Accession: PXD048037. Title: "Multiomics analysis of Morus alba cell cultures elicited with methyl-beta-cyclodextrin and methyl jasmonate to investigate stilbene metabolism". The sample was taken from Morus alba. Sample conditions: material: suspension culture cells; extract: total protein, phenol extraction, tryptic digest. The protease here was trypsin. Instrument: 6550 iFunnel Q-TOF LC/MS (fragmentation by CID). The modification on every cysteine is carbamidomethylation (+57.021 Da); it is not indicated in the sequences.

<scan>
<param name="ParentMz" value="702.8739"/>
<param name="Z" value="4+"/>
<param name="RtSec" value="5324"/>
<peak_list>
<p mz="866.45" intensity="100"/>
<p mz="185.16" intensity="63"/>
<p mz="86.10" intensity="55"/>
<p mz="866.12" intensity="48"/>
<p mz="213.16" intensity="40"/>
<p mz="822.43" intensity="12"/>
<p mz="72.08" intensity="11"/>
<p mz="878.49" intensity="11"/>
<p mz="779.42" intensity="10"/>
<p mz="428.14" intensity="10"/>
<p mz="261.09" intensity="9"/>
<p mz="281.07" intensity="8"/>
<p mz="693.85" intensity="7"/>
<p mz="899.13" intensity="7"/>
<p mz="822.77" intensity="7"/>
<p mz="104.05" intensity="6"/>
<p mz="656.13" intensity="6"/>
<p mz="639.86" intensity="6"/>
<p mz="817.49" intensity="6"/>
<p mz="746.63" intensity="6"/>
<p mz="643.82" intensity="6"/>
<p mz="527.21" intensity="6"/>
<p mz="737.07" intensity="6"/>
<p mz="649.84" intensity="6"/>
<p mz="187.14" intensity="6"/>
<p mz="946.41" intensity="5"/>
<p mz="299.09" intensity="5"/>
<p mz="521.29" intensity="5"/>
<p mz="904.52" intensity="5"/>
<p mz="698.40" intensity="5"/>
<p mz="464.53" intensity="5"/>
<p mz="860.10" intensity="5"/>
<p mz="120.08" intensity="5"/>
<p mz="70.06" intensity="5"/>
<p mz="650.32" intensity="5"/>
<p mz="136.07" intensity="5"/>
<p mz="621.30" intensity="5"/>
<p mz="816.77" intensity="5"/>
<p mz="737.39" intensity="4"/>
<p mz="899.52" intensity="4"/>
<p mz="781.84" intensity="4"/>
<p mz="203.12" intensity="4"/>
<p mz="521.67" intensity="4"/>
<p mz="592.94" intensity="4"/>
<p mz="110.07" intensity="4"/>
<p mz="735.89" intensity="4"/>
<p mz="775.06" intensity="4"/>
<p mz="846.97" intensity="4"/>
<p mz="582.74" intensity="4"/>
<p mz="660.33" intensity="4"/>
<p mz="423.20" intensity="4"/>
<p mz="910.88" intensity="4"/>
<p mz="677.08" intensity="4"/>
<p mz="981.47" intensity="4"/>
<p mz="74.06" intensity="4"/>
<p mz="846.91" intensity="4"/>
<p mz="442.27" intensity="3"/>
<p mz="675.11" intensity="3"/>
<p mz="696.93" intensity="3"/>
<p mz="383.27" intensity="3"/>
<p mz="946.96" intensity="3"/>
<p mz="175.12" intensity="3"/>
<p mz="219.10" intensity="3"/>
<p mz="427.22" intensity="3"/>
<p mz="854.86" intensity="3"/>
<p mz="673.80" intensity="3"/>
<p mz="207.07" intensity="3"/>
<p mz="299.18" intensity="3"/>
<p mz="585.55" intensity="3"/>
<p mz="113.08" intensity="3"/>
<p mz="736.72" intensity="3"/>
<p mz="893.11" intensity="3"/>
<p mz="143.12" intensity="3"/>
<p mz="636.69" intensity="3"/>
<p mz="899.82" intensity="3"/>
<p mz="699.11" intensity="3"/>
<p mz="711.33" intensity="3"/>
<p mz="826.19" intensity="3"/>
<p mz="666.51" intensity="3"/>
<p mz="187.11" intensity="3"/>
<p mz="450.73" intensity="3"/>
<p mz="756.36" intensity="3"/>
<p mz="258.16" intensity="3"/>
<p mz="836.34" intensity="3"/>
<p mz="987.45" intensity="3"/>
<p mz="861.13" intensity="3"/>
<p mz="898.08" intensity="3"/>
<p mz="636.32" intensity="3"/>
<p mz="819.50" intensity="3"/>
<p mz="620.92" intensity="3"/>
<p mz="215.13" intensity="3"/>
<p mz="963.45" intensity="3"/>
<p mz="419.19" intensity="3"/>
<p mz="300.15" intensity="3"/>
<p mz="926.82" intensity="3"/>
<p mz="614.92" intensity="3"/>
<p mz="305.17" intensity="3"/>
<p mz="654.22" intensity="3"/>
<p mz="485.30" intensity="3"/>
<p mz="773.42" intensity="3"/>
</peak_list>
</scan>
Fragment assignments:
175.12 → y1
817.49 → y7
904.52 → y8
521.29 → y9^2
846.97 → y16^2
698.40 → y19^3
736.72 → y20^3
779.42 → y21^3
822.43 → y22^3
866.12 → y23^3
649.84 → y23^4
899.13 → y24^3
213.16 → b2
185.16 → a2
70.06 → P immonium
72.08 → V immonium
86.10 → L/I immonium
104.05 → M immonium
110.07 → H immonium
120.08 → F immonium
866.45 → y23^3 iso1
Sequence: LVMEQDPFRPLVLGGDHSISFPVVR
Confidence: 85%
Modifications: none
Molecular formula: C128H202N34O35S
Precursor error: -4.5 ppm
Share of listed intensity explained: 56%
Cleavages seen: 11 of 24
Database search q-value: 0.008
Observed mass: 2807.466 Da
Order taken from the database: P7-R9, P10-D16, I19-V24